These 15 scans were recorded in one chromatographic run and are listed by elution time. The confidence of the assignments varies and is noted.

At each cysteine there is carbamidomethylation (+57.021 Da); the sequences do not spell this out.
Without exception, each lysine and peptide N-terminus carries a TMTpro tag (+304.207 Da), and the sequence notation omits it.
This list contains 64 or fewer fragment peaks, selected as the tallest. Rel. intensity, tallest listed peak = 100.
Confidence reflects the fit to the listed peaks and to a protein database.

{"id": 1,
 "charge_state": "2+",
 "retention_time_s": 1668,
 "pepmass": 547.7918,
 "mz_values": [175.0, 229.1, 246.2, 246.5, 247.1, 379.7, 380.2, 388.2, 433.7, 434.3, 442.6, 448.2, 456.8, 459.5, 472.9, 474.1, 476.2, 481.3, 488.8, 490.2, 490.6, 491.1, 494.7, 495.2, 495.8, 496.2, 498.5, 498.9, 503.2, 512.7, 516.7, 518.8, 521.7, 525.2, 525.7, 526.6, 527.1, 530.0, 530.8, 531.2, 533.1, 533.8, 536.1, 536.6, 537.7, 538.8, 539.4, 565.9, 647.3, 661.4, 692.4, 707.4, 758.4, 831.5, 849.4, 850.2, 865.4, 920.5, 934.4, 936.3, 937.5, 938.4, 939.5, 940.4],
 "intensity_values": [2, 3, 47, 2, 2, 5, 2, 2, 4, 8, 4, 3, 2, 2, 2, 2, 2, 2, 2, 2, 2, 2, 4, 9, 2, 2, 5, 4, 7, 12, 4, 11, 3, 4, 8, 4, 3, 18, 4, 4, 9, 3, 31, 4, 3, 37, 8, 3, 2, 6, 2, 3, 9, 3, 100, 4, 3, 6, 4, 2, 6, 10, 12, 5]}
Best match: EAAASDAR (confidence 65%); else ESVGGDAR (confidence 20%)
Ion assignments (best match): 246.2 [y2], 448.2 [y4], 661.4 [y7], 434.3 [b1], 647.3 [b4], 849.4 [b6], 920.5 [b7], 229.1 [y2-NH3], 831.5 [b6-H2O], 538.8 [prec-H2O(2+)]

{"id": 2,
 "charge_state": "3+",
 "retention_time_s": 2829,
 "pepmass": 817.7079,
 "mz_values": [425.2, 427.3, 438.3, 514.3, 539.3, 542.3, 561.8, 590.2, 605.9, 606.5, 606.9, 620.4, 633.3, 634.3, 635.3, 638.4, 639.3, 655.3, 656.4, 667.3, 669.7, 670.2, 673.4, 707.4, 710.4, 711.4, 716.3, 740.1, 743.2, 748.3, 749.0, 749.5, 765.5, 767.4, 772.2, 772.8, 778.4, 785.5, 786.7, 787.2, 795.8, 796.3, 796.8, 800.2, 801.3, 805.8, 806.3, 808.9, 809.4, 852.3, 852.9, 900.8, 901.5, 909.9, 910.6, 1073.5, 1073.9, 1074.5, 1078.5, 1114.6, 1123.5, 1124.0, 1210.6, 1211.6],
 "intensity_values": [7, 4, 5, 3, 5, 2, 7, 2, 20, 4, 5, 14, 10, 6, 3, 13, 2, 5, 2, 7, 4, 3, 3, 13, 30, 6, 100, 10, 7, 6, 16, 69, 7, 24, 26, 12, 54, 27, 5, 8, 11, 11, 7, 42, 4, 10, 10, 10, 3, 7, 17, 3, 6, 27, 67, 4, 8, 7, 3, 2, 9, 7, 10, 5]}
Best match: NTDRDTDTDHDIDPTEVST (confidence 90%)
Stretches of unproven order: N1-D11, P14-E16
Ion assignments: 633.3 [y6], 748.3 [y7], 795.8 [b11(2+)], 909.9 [b13(2+)], 1073.9 [b16(2+)], 716.3 [b16(3+)], 1123.5 [b17(2+)], 749.5 [b17(3+)], 778.4 [b18(3+)], 605.9 [y11-H2O(2+)]

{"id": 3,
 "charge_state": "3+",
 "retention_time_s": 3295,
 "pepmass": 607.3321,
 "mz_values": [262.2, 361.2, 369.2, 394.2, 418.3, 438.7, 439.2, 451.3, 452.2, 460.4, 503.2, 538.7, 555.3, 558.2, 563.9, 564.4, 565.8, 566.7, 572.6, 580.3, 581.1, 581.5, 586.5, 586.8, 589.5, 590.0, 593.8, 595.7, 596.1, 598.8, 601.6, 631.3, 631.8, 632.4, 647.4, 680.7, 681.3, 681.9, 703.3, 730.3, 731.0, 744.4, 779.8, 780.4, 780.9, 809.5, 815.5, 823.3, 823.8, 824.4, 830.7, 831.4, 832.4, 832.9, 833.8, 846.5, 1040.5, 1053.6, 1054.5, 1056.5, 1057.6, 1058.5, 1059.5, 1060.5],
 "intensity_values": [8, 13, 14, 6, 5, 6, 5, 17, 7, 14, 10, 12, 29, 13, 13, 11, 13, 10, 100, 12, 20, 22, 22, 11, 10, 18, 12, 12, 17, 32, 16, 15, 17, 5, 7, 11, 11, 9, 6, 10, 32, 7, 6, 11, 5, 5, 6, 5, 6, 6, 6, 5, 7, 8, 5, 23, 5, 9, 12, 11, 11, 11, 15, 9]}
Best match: VDGATGAEANAVVVSR (confidence 90%)
Stretches of unproven order: V1-A4, T5-E8, S15-R16
Ion assignments: 262.2 [y2], 361.2 [y3], 460.4 [y4], 744.4 [y7], 815.5 [y8], 647.4 [b4], 503.2 [b8(2+)], 538.7 [b9(2+)], 596.1 [b10(2+)], 631.3 [b11(2+)], 680.7 [b12(2+)], 780.4 [b14(2+)], 558.2 [b3-H2O], 1058.5 [b9-H2O], 730.3 [b13(2+) or b5-H2O], 601.6 [prec-H2O(3+)]

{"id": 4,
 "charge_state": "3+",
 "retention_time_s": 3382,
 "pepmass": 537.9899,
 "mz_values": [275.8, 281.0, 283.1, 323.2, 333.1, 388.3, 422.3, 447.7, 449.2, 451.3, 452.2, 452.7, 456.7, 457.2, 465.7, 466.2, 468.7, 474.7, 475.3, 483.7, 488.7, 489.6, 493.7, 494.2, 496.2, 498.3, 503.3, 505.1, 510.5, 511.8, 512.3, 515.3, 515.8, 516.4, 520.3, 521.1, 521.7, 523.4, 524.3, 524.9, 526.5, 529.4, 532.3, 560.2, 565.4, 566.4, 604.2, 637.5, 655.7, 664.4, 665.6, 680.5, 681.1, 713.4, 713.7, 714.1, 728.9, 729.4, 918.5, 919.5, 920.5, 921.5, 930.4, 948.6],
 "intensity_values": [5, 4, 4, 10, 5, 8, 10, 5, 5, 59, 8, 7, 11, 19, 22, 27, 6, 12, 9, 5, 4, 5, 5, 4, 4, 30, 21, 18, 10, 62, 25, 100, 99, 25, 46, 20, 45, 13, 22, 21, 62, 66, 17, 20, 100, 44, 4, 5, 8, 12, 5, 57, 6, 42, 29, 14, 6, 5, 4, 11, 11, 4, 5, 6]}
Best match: SLPASTSVNK (confidence 90%)
Stretches of unproven order: S1-S7
Ion assignments: 451.3 [y1], 565.4 [y2], 664.4 [y3], 948.6 [b7], 474.7 [b7(2+)], 524.3 [b8(2+)], 422.3 [b6-H2O(2+)], 515.3 [b8-H2O(2+)], 532.3 [prec-H2O(3+)], 452.2 [y1+i], 566.4 [y2+i], 665.6 [y3+i]

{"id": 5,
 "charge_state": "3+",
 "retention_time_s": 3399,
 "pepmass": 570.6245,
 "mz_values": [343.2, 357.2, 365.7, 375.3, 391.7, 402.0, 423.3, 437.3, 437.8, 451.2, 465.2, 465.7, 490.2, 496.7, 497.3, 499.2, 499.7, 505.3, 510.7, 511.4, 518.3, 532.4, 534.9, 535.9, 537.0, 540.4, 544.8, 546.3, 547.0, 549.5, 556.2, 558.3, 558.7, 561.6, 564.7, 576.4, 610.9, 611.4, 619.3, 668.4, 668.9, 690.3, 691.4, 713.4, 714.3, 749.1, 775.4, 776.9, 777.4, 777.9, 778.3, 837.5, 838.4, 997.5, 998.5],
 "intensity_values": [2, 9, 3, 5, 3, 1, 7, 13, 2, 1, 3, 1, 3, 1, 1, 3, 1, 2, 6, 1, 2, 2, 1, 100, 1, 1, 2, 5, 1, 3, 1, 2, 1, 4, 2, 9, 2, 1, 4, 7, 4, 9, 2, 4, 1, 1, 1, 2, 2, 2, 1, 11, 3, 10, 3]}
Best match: VTAHCFAEDSLR (confidence 99%)
Stretches of unproven order: V1-A3, E8-D9, S10-R12
Ion assignments: 375.3 [y3], 619.3 [y5], 690.3 [y6], 837.5 [y7], 997.5 [y8], 499.2 [y8(2+)], 576.4 [b3], 713.4 [b4], 437.3 [b5(2+)], 510.7 [b6(2+)], 546.3 [b7(2+)], 668.4 [b9(2+)], 357.2 [y3-H2O or b4(2+)], 564.7 [prec-H2O(3+)], 691.4 [y6+i], 714.3 [b4+i], 838.4 [y7+i], 998.5 [y8+i]

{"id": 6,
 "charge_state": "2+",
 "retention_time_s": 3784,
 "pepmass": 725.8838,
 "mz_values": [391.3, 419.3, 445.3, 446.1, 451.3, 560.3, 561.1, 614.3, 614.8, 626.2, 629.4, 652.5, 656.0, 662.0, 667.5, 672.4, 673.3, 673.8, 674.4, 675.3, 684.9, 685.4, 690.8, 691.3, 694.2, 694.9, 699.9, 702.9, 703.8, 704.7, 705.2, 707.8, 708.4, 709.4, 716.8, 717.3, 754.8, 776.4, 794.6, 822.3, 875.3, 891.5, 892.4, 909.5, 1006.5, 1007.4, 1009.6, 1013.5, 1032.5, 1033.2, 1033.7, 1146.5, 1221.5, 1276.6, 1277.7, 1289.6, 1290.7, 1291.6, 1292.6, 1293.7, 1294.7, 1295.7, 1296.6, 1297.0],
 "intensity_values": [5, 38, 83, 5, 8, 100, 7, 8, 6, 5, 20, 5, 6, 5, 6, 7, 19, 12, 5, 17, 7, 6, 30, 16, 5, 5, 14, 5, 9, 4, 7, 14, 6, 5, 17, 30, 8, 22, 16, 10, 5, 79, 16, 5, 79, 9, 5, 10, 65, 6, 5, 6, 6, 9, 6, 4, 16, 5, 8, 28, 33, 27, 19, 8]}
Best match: NPLFDDAQAR (confidence 99%)
Stretches of unproven order: P2-L3, A7-A9
Ion assignments: 445.3 [y4], 560.3 [y5], 675.3 [y6], 822.3 [y7], 1032.5 [y9], 419.3 [b1], 629.4 [b3], 776.4 [b4], 891.5 [b5], 1006.5 [b6], 1276.6 [b9], 391.3 [a1], 717.3 [prec-H2O(2+)], 446.1 [y4+i], 892.4 [b5+i], 1007.4 [b6+i], 1277.7 [b9+i]

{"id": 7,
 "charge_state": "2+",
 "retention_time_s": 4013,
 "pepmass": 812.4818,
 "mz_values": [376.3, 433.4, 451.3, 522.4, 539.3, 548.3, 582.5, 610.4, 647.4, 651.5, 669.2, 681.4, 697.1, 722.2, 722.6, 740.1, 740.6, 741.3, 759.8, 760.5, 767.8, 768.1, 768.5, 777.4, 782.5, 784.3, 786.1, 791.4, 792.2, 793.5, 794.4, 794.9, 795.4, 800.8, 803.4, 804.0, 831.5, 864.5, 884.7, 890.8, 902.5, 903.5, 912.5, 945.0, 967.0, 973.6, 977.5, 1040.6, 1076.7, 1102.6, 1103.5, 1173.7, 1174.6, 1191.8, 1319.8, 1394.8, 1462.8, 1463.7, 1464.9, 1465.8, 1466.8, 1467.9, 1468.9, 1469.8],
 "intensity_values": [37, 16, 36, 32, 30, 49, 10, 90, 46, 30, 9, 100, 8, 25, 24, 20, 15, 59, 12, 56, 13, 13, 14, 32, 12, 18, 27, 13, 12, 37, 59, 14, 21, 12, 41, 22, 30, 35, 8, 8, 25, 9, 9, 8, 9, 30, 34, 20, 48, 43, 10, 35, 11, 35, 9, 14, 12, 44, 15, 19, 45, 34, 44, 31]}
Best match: QDVLAAAEAK (confidence 99%)
Stretches of unproven order: none
Ion assignments: 451.3 [y1], 522.4 [y2], 651.5 [y3], 722.6 [y4], 793.5 [y5], 864.5 [y6], 977.5 [y7], 1076.7 [y8], 539.3 [y8(2+)], 1191.8 [y9], 548.3 [b2], 647.4 [b3], 760.5 [b4], 831.5 [b5], 902.5 [b6], 973.6 [b7], 1102.6 [b8], 1173.7 [b9], 884.7 [b6-H2O], 433.4 [b1 or y1-H2O], 803.4 [prec-H2O(2+)], 903.5 [b6+i], 1103.5 [b8+i], 1174.6 [b9+i]

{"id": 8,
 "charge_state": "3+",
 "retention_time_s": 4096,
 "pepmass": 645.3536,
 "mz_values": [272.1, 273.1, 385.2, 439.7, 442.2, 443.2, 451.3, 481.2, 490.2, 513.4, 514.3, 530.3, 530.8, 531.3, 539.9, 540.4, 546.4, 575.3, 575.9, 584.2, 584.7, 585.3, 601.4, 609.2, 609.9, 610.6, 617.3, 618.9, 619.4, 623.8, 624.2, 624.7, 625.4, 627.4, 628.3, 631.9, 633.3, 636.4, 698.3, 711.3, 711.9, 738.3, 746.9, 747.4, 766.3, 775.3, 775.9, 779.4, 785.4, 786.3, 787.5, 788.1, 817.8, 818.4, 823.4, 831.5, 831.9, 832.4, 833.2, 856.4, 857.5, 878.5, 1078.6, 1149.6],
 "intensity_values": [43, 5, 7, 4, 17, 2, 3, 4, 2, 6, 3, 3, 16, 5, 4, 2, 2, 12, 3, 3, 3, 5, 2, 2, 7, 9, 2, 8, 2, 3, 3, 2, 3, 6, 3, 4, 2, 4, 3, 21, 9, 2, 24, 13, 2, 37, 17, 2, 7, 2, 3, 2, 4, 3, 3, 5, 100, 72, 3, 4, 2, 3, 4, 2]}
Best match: GSGCIVTVASNAAGIPR (confidence 90%)
Stretches of unproven order: G1-I5, T7-V8, N11-A12, P16-R17
Ion assignments: 272.1 [y2], 385.2 [y3], 442.2 [y4], 513.4 [y5], 698.3 [y7], 785.4 [y8], 856.4 [y9], 779.4 [b5], 878.5 [b6], 1078.6 [b8], 539.9 [b8(2+)], 1149.6 [b9], 575.3 [b9(2+)], 618.9 [b10(2+)], 711.3 [b12(2+)], 746.9 [b13(2+)], 775.3 [b14(2+)], 831.9 [b15(2+)], 530.8 [b8-H2O(2+)], 443.2 [y4+i], 514.3 [y5+i], 786.3 [y8+i], 857.5 [y9+i]

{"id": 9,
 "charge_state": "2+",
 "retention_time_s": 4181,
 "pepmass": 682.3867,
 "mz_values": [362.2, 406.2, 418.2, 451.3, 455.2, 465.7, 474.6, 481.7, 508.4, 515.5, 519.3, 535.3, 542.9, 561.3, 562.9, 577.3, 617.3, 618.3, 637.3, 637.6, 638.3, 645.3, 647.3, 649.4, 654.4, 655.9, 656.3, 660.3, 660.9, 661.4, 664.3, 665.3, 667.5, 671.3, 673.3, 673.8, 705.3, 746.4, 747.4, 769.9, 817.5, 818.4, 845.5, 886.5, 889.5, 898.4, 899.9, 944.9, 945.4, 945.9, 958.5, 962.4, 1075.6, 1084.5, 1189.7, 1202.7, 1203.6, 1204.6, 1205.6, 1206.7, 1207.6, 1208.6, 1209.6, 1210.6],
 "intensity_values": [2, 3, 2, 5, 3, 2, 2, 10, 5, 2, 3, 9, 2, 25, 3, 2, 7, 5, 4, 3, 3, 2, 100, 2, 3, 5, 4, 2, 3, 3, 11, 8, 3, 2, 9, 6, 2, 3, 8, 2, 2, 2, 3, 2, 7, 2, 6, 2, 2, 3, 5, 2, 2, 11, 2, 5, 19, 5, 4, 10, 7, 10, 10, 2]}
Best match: TLVEAAWNR (confidence 90%)
Stretches of unproven order: none
Ion assignments: 617.3 [y5], 746.4 [y6], 845.5 [y7], 958.5 [y8], 406.2 [b1], 519.3 [b2], 618.3 [b3], 747.4 [b4], 889.5 [b6], 1075.6 [b7], 1189.7 [b8], 673.3 [prec-H2O(2+)]

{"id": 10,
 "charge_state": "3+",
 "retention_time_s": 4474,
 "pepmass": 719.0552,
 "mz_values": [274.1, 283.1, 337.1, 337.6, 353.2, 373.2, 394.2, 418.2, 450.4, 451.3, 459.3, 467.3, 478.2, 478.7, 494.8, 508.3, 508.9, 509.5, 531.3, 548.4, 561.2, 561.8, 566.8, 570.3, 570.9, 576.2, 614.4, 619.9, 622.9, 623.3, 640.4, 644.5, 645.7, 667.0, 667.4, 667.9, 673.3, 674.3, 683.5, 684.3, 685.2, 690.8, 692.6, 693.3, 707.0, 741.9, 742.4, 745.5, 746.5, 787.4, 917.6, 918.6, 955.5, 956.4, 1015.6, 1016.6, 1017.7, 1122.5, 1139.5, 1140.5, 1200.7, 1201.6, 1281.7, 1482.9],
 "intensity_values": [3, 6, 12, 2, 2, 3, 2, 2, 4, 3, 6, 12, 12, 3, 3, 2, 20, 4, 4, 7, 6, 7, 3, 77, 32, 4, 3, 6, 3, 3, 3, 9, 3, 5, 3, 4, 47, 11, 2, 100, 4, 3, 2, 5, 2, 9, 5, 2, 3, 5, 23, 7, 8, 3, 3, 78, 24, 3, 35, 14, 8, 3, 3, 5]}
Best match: IILTGDVPSPANPPSGCR (confidence 99%)
Stretches of unproven order: G5-D6, P8-S9, P10-A11, P14-R18
Ion assignments: 576.2 [y5], 673.3 [y6], 337.1 [y6(2+)], 787.4 [y7], 394.2 [y7(2+)], 955.5 [y9], 478.2 [y9(2+)], 1139.5 [y11], 570.3 [y11(2+)], 619.9 [y12(2+)], 418.2 [b1], 531.3 [b2], 644.5 [b3], 745.5 [b4], 917.6 [b6], 1016.6 [b7], 508.9 [b7(2+)], 1200.7 [b9], 1482.9 [b12], 741.9 [b12(2+)], 1122.5 [y11-NH3], 640.4 [b10-H2O(2+)], 674.3 [y6+i], 918.6 [b6+i], 956.4 [y9+i], 1017.7 [b7+i], 1140.5 [y11+i], 1201.6 [b9+i]

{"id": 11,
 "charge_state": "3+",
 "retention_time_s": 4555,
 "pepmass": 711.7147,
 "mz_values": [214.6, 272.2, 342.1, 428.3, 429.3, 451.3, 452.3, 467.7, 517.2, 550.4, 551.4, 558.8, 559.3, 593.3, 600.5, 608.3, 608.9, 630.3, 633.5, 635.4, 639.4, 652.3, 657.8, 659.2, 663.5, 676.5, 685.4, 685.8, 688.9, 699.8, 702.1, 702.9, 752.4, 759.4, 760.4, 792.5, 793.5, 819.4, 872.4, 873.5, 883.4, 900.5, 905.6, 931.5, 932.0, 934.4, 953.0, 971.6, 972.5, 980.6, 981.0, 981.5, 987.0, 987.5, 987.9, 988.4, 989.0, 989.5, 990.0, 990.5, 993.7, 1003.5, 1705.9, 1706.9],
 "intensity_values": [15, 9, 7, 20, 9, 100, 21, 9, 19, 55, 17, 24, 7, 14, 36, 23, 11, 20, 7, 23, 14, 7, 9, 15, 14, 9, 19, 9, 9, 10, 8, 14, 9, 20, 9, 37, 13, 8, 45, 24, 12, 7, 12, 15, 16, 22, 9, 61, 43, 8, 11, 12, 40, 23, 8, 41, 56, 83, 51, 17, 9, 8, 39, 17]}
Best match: NSSPEDVTVMILDRPR (confidence 90%)
Stretches of unproven order: N1-S3, P4-E5, V7-V9, M10-D13, P15-R16
Ion assignments: 272.2 [y2], 428.3 [y3], 214.6 [y3(2+)], 900.5 [y7], 600.5 [y10(2+)], 657.8 [y11(2+)], 593.3 [b3], 819.4 [b5], 934.4 [b6], 467.7 [b6(2+)], 1705.9 [b13], 932.0 [b14(2+)], 639.4 [y5-NH3], 752.4 [y6-NH3], 883.4 [y7-NH3], 558.8 [b8-H2O(2+)], 608.3 [b9-H2O(2+)], 1706.9 [b13+i]

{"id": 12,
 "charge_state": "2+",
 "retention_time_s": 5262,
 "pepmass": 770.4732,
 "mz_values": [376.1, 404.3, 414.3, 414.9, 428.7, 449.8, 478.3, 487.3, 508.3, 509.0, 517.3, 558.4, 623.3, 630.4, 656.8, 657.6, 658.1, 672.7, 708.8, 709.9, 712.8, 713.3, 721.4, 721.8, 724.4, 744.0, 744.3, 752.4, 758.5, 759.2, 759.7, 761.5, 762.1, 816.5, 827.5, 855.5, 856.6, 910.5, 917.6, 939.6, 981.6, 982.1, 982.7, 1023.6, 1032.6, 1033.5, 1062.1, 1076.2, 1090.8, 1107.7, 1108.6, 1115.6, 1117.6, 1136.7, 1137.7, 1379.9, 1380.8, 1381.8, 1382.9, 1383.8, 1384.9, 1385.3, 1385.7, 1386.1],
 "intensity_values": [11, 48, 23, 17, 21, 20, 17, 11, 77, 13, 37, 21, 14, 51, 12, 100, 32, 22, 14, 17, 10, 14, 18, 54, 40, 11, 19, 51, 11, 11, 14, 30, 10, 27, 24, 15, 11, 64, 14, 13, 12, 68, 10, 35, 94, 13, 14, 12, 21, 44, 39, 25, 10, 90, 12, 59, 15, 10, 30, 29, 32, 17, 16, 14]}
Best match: VLLWTDGK (confidence 99%)
Stretches of unproven order: G7-K8
Ion assignments: 508.3 [y2], 623.3 [y3], 724.4 [y4], 910.5 [y5], 1023.6 [y6], 1136.7 [y7], 404.3 [b1], 517.3 [b2], 630.4 [b3], 816.5 [b4], 917.6 [b5], 1032.6 [b6], 761.5 [prec-H2O(2+)], 1033.5 [b6+i], 1137.7 [y7+i]

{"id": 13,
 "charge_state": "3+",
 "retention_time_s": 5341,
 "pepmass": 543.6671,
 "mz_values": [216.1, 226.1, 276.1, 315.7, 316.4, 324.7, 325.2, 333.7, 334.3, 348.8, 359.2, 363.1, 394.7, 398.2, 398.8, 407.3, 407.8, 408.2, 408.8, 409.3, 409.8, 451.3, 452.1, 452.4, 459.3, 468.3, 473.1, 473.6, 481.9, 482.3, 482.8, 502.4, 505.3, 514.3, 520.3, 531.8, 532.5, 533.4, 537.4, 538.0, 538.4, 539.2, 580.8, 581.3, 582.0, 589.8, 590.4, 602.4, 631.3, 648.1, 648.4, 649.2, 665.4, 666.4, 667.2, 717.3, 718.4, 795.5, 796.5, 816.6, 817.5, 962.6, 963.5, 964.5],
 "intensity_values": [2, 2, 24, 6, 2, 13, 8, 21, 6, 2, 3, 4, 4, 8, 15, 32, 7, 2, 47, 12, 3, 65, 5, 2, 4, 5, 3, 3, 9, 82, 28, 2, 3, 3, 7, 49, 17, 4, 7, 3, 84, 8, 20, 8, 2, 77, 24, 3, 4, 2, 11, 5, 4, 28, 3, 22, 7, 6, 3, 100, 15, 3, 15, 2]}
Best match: AILDVFQSK (confidence 99%)
Stretches of unproven order: A1-L3
Ion assignments: 451.3 [y1], 538.4 [y2], 666.4 [y3], 333.7 [y3(2+)], 407.3 [y4(2+)], 514.3 [y6(2+)], 602.4 [b3], 717.3 [b4], 359.2 [b4(2+)], 816.6 [b5], 408.8 [b5(2+)], 963.5 [b6], 482.3 [b6(2+)], 589.8 [b8(2+)], 520.3 [y2-H2O], 648.4 [y3-H2O], 795.5 [y4-H2O], 580.8 [b8-H2O(2+)], 539.2 [y2+i], 649.2 [y3-H2O+i], 718.4 [b4+i], 817.5 [b5+i], 964.5 [b6+i]

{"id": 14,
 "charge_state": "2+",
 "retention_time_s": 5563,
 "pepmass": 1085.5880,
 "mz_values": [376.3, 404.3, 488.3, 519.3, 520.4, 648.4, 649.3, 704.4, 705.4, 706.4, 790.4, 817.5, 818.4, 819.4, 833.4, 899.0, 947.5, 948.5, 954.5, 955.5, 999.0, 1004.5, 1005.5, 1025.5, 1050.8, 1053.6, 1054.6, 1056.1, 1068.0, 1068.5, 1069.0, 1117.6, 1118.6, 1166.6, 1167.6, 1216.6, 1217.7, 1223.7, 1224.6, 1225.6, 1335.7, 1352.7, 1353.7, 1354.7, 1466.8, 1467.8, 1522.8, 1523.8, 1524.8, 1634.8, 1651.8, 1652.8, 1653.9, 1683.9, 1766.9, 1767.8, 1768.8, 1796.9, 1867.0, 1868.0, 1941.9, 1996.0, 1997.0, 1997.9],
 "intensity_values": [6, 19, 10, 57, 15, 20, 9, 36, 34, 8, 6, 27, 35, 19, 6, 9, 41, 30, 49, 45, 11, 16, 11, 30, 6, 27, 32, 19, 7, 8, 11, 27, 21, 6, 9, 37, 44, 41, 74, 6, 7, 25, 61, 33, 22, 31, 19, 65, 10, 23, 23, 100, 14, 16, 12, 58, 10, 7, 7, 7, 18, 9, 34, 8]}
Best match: VDEGIEGLVHISELAER (confidence 99%)
Stretches of unproven order: G4-I5, S12-E13
Ion assignments: 488.3 [y4], 704.4 [y6], 817.5 [y7], 954.5 [y8], 1053.6 [y9], 1166.6 [y10], 1223.7 [y11], 1352.7 [y12], 1522.8 [y14], 1651.8 [y15], 1766.9 [y16], 404.3 [b1], 519.3 [b2], 648.4 [b3], 818.4 [b5], 947.5 [b6], 1004.5 [b7], 1117.6 [b8], 1216.6 [b9], 1353.7 [b10], 1466.8 [b11], 899.0 [b14(2+)], 1867.0 [b15], 1996.0 [b16], 999.0 [b16(2+)], 1634.8 [y15-NH3], 376.3 [a1], 790.4 [a5], 520.4 [b2+i], 649.3 [b3+i], 819.4 [b5+i], 948.5 [b6+i], 1005.5 [b7+i], 1118.6 [b8+i], 1354.7 [b10+i], 1868.0 [b15+i]

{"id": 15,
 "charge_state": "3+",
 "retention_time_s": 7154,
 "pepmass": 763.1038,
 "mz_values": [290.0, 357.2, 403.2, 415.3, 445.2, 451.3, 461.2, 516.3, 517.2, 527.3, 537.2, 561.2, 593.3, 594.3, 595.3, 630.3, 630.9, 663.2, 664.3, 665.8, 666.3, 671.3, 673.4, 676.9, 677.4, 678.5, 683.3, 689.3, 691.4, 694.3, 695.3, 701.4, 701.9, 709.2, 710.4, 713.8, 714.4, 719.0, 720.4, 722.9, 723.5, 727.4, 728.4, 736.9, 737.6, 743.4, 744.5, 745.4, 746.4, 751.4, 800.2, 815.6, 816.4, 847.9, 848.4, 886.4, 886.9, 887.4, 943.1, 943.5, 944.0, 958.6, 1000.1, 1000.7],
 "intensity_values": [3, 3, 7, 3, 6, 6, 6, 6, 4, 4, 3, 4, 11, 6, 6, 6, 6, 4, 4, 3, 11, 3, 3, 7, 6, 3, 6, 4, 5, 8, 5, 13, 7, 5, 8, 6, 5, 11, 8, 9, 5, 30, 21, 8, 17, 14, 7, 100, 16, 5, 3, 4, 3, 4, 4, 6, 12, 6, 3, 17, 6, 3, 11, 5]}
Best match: APFVAVADIAAAAADLLLDR (confidence 90%)
Stretches of unproven order: A1-A11, A14-L16, D19-R20
Ion assignments: 403.2 [y3], 516.3 [y4], 815.6 [y7], 666.3 [b11(2+)], 736.9 [b13(2+)], 886.9 [b16(2+)], 1000.1 [b18(2+)], 727.4 [y6-NH3], 701.4 [b12(2+) or b4-H2O], 943.5 [b17(2+) or b7-NH3]

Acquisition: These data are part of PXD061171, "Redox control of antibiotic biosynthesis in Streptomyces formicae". The sample was obtained from Streptomyces formicae. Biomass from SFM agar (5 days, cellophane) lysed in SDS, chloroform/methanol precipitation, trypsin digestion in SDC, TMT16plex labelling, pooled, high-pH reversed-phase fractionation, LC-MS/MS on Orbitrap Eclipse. Experimental condition: material: whole-cell biomass; medium: SFM agar; time: 5 days growth. The digest was prepared with trypsin. MS2 spectra: CID, acquired on Orbitrap Eclipse. Fragment tolerance: 0.5 m/z.